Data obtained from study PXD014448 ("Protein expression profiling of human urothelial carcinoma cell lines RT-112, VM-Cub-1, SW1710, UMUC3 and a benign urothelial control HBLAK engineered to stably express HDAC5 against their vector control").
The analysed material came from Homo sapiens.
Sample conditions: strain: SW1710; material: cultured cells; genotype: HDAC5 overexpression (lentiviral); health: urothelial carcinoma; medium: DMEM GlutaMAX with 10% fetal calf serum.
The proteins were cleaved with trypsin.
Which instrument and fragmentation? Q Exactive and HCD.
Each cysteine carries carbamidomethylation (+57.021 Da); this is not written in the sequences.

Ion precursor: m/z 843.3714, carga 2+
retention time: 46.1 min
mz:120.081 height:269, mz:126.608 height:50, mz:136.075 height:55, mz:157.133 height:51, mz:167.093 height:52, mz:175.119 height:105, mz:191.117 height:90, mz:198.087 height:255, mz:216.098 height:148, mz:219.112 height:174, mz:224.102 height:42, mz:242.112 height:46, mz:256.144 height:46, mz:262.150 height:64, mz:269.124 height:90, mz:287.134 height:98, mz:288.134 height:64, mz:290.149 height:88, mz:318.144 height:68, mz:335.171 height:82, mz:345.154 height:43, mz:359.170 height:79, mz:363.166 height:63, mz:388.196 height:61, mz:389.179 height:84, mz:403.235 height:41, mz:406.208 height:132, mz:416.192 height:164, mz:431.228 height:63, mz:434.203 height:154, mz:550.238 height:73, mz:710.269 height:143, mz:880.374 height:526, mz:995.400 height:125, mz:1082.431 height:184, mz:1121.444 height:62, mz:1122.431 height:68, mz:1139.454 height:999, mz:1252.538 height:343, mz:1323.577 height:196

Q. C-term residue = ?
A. It is arginine (R).

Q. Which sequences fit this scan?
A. GSAFAIGSDGLCCQSR 99%

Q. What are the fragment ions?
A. imm(F) 120.081; y(1) 175.119; internal AF-CO 191.117; b(3)-H2O 198.087; b(3) 216.098; internal AF 219.112; y(2) 262.150; internal AFA 290.149; a(4) 335.171; b(4)-H2O 345.154; b(4) 363.166; internal AFAI 403.235; a(5) 406.208; b(5)-H2O 416.192; b(5) 434.203; y(4) 550.238; y(5) 710.269; y(7) 880.374; y(8) 995.400; y(9) 1082.431; y(10)-H2O 1121.444; y(10)-NH3 1122.431; y(10) 1139.454; y(11) 1252.538; y(12) 1323.577

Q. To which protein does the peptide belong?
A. ATP-dependent RNA helicase DDX1 (DDX1, Q92499), residues 99 to 114.

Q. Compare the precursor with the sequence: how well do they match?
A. Using the theoretical m/z of 843.3721, one obtains an error of -0.9 ppm.

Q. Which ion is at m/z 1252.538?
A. Ion: y(11). m/z: 1252.538. Corresponds to the last 11 residues (IGSDGLCCQSR), charge 1+.